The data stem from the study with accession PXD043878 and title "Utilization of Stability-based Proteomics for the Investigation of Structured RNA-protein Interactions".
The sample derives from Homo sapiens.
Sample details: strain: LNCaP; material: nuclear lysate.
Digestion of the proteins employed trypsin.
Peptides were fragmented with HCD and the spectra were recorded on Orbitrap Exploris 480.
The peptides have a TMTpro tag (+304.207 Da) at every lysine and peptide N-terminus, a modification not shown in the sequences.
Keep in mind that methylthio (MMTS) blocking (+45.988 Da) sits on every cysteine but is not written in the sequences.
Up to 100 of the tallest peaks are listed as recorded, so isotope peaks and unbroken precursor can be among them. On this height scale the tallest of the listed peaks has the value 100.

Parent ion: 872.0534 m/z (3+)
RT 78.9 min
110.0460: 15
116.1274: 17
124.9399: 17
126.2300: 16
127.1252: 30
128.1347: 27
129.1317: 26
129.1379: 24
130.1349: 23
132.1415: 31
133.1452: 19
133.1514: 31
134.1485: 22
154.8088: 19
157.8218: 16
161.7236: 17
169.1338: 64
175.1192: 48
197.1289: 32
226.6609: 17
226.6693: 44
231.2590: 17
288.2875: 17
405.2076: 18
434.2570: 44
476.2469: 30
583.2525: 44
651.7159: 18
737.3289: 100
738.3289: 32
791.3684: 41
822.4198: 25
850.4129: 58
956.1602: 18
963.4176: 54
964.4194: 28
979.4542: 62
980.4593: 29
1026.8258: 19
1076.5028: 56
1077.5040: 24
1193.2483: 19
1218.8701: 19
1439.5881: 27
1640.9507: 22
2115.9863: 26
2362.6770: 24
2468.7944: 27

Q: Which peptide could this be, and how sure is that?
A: ECPGIEPVCVDLGDWEATER (99%)

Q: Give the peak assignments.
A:
b4	737.33
internal PV-CO	169.13
b6	979.45
b5	850.41
b7	1076.50
y8	963.42
y1	175.12
b2	583.25
b1	434.26
y6	791.37
b4 13C	738.33
internal PV	197.13
reporter	133.15
reporter	132.14
reporter	127.13
y4	476.25
b6 13C	980.46
y8 13C	964.42
y12	1439.59
reporter	128.13
reporter	129.13
a5	822.42
b7 13C	1077.50
reporter	129.14
reporter	130.13
reporter	134.15
reporter	133.15
y3	405.21

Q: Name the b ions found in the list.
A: b1, b2, b4, b5, b6 and b7.